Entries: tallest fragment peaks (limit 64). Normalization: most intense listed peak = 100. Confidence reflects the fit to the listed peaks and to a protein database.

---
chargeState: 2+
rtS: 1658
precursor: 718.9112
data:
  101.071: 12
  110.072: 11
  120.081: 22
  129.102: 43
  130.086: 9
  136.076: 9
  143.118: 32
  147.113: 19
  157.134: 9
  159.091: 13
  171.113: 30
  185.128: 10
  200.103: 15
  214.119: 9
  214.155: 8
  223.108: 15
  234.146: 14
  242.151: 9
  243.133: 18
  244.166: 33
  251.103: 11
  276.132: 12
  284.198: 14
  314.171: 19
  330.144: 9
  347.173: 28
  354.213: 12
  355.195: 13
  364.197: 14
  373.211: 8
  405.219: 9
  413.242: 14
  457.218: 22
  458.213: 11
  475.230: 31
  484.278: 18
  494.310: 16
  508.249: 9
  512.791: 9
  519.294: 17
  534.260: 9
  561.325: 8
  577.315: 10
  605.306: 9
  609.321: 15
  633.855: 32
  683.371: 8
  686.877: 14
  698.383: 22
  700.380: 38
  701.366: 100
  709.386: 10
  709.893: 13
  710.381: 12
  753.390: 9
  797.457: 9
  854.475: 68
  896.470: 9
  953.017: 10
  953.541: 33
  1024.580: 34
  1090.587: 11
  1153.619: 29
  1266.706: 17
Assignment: AVLEAVGVHDVLSK
Match confidence: 0.99
Close rivals: -
Modified residues: none | Calculated monoisotopic mass: 1435.8035 Da | Mass error: +3.0 ppm | Explained intensity: 43% | Bond coverage: 11 of 13 | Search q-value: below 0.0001 | From protein: Small ribosomal subunit protein uS5 (rpsE, F0RF09) | Protein positions: 120-133 | Species: Cellulophaga lytica | Neutral mass: 1435.808 Da | Order taken from the database: A1-V2, D10-V11
Ions assigned: y8 (854.475); y1-H2O (129.102); y10 (1024.580); y9 (953.541); a2 (143.118); y12^2+ (633.855); b2 (171.113); y11 (1153.619); y6 (698.383); y1 (147.113); internal LEA (314.171); b5 (484.278); y12 (1266.706); y2 (234.146); b4 (413.242); b3 (284.198); imm. H (110.072); b11 (1090.587); y11^2+ (577.315); y7 (797.457); y1-NH3 (130.086); y10^2+ (512.791); y5 (561.325)

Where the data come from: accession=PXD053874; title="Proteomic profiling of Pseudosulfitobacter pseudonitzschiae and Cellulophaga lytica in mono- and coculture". Organisms in this study: Cellulophaga lytica and Pseudosulfitobacter pseudonitzschiae. Experimental condition: material: cells from agar colonies; medium: RMAR agar (1.2% agar). Digestion was done with trypsin. Data were collected with HCD fragmentation on Orbitrap Exploris 480.